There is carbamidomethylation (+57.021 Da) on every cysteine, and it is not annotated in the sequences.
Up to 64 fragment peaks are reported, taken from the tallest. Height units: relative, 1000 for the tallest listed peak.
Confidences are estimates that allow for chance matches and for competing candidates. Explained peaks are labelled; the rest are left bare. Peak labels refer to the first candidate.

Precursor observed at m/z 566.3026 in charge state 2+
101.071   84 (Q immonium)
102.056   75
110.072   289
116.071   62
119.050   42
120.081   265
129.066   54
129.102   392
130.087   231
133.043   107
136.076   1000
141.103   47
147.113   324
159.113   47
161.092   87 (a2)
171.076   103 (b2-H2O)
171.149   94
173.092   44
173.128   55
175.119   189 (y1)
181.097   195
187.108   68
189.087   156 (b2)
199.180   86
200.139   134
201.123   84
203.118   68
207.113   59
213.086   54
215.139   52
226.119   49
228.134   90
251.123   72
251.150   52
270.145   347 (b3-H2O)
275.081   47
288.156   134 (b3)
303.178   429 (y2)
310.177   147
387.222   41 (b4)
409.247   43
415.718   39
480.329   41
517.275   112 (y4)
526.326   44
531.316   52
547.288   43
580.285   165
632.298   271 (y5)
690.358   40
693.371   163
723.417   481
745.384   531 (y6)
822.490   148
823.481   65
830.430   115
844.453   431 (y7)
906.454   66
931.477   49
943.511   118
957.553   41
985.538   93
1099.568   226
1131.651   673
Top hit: TSVVLDVDQR 99%
Mods: none; Chemical formula: C47H82N14O18; Calculated mass: 1130.5932 Da; Precursor error: -2.2 ppm; Intensity explained: 29%; Bond coverage: 7 of 9; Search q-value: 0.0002; Protein: Flagellar Member 5 (Tb09.211.4280, Q38D82); Protein positions: 1283-1292; Protein's organism: Trypanosoma brucei; Stretches of unproven order: T1-S2, V7-D8

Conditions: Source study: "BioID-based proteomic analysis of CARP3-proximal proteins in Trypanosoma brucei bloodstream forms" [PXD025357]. The sample under study is from Trypanosoma brucei. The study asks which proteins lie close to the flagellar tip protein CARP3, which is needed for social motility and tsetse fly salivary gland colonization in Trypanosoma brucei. Proteolytic enzyme: trypsin. Spectrometer: Q Exactive. Charge deconvolution was applied to those fragments whose charge was readable.